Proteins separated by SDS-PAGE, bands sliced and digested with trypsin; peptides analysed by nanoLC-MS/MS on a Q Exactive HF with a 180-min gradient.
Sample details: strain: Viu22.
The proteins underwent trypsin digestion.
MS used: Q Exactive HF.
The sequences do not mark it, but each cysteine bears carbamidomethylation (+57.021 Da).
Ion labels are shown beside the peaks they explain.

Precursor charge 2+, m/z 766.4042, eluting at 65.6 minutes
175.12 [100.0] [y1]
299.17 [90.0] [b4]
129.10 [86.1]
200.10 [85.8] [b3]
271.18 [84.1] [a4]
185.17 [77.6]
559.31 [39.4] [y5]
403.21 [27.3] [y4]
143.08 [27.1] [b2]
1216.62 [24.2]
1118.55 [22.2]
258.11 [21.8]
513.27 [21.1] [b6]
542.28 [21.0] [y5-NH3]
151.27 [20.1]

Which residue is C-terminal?
Arginine (R).

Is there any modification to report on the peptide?
No reportable modification.

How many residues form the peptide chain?
The peptide has 15 residues.

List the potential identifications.
AAGVVDVVFDRGGNR 99%

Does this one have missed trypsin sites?
Total missed: 1 (after R11).